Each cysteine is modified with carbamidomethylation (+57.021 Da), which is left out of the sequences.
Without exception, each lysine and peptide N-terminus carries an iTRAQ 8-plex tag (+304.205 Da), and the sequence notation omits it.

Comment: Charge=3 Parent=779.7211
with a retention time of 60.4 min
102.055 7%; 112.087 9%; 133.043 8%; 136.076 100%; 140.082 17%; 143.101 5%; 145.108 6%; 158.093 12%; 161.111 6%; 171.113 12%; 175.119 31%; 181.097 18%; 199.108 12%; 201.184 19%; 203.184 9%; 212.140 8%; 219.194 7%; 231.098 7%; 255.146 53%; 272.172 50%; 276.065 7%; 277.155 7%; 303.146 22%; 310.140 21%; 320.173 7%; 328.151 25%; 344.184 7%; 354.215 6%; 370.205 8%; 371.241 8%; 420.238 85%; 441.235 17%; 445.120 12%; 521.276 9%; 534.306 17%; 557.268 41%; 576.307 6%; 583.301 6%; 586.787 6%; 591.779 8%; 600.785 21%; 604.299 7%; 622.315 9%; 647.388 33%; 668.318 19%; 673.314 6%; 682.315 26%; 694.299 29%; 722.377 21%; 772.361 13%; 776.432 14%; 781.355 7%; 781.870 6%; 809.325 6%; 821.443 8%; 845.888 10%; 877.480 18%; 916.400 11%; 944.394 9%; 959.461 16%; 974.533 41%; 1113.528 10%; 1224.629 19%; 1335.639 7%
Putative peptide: DYRVCDSYPTELYVPR
Certainty: 99%
Chemical formula: C97[13C]7H157N26[15N]O32S | Monoisotopic mass: 2336.1414 Da | Precursor mass error: +0.0 ppm | Explained intensity: 78% | Order taken from the database: V4-D6
Ion assignments:
- y1, 175.119
- y2, 272.172
- y3, 371.241
- y4, 534.306
- y5, 647.388
- y6, 776.432
- y7, 877.480
- y8, 974.533
- y10, 1224.629
- y15++, 959.461
- b1, 420.238
- b2, 583.301
- b3++, 370.205
- b6, 1113.528
- b6++, 557.268
- b7++, 600.785
- b8++, 682.315
- b11++, 845.888
- y1-NH3, 158.093
- y2-NH3, 255.146
- y3-NH3, 354.215
- y10-NH3++, 604.299
- b3-NH3, 722.377
- b4-NH3, 821.443
- b7-H2O++, 591.779
- b8-H2O++, 673.314
- b10-H2O++, 772.361
- internal PT-CO, 171.113
- internal PT-H2O, 181.097
- internal PT, 199.108
- internal TE, 231.098
- internal CD, 276.065
- internal LY, 277.155
- internal PTE-H2O, 310.140
- internal YR, 320.173
- internal PTE, 328.151
- internal TEL, 344.184
- internal PTEL, 441.235
- immonium E, 102.055
- immonium R-NH3, 112.087
- immonium C(cam), 133.043
- immonium Y, 136.076

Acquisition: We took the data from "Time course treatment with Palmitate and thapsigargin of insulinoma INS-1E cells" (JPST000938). Source species: Rattus rattus. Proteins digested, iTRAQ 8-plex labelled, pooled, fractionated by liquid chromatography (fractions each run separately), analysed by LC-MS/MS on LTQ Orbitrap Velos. The sample: material: INS-1E insulinoma cells; strain: INS-1E. Enzymatic digestion was performed using trypsin. Which instrument and fragmentation? LTQ Orbitrap Velos and HCD.